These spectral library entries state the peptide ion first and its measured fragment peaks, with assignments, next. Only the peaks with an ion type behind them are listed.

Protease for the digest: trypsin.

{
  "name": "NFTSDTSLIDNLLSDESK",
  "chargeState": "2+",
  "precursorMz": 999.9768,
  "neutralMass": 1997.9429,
  "data": {"1737.839": [21.3, "y16"], "1636.786": [28.9, "b15"], "1549.753": [23.5, "y14"], "1434.741": [26.0, "y13"], "1333.687": [61.3, "y12"], "1246.647": [50.1, "y11"], "1133.570": [87.7, "y10"], "1020.482": [100.0, "y9"], "905.454": [46.9, "y8"], "791.415": [30.6, "y7"], "678.327": [45.9, "y6"], "565.243": [71.7, "y5"], "262.119": [54.4, "b2"], "234.125": [87.0, "a2"], "129.101": [50.8, "y1-18"], "120.081": [51.6, "imm F"]}
}
Probability: 99%

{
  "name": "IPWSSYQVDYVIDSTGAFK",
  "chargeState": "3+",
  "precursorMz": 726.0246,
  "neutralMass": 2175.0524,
  "data": {"1239.575": [13.3, "b10"], "1076.507": [67.3, "b9"], "937.497": [28.4, "y9"], "862.413": [45.0, "b7"], "838.432": [76.3, "y8"], "734.357": [16.5, "b6"], "716.343": [13.2, "b6-18"], "707.331": [89.7, "y7-18"], "610.320": [24.3, "y6"], "553.275": [9.6, "b5-18"], "343.160": [9.2, "QVD internal"], "294.182": [17.0, "y2"], "211.144": [8.0, "b2"], "147.113": [16.5, "y1"], "136.075": [100.0, "imm Y"], "120.081": [34.7, "imm F"]}
}
Probability: 99%

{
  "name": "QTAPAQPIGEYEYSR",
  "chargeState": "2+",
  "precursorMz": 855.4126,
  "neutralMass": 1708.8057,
  "data": {"1480.705": [3.7, "y13"], "1409.671": [46.1, "y12"], "1392.644": [3.7, "y12-17"], "1312.618": [8.1, "y11"], "1241.578": [8.7, "y10"], "1224.557": [5.9, "y10-17"], "1223.571": [6.6, "y10-18"], "1113.521": [100.0, "y9"], "1095.507": [4.7, "y9-18"], "1016.470": [4.9, "y8"], "903.385": [17.0, "y7"], "717.320": [8.2, "y5"], "597.300": [1.7, "b6"], "579.289": [4.5, "b6-18"], "469.244": [2.3, "b5"], "452.215": [4.0, "b5-17"], "425.212": [4.6, "y3"], "381.178": [5.0, "b4-17"], "368.194": [3.3, "APAQ internal"], "301.151": [5.6, "b3"], "297.156": [19.1, "PAQ internal"], "283.141": [10.0, "b3-18"], "262.151": [1.3, "y2"], "230.114": [11.1, "b2"], "226.118": [1.7, "QP internal"], "212.102": [8.1, "b2-18"], "202.118": [1.6, "a2"], "169.097": [7.1, "AP internal"], "136.074": [2.3, "imm Y"]}
}
Probability: 99%

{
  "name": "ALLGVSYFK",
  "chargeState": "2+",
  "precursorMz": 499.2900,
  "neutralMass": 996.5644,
  "data": {"813.450": [61.6, "y7"], "700.366": [76.4, "y6"], "643.346": [12.2, "y5"], "544.276": [26.5, "y4"], "294.181": [23.4, "y2"], "244.129": [7.7, "GVS internal"], "185.127": [39.0, "b2"], "157.132": [100.0, "a2"], "147.113": [15.9, "y1"], "136.075": [11.0, "imm Y"], "129.102": [61.2, "y1-18"], "120.080": [13.1, "imm F"]}
}
Probability: 99%